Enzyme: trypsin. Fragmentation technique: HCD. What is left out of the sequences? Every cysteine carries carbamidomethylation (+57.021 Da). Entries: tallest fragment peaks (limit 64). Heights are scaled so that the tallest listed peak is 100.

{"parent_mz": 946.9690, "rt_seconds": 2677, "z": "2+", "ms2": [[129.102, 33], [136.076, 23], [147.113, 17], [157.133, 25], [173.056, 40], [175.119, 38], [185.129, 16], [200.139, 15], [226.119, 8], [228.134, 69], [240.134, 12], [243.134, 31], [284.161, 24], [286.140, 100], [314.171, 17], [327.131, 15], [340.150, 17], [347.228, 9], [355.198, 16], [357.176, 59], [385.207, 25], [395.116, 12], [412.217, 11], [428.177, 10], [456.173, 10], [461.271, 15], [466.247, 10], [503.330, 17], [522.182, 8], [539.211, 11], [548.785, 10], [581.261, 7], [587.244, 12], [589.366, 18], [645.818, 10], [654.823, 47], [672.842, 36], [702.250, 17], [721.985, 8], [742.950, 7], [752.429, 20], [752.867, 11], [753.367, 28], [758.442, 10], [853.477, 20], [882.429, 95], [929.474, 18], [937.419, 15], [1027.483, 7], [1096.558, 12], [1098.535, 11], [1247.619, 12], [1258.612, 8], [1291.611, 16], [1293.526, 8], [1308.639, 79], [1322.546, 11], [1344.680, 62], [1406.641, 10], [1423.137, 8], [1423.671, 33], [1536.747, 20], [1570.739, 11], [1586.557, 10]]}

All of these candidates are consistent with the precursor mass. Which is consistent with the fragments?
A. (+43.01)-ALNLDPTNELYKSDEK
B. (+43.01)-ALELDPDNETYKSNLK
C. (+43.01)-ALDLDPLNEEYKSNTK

The answer is B. How many b and y ions match? 3 for A, 13 for B and 2 for C.

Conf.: very high
Fragment assignments: y1-18 129.102 | Y immonium 136.076 | y1 147.113 | a2 200.139 | b2 228.134 | int(PDN) 327.131 | b3 357.176 | int(PDNE) 456.173 | y4 461.271 | y9^2+ 548.785 | y5 589.366 | y11-18^2+ 645.818 | y11^2+ 654.823 | y6 752.429 | y7 853.477 | y9 1096.558 | y11-17 1291.611 | y11 1308.639 | y12-17 1406.641 | y12 1423.671 | y13 1536.747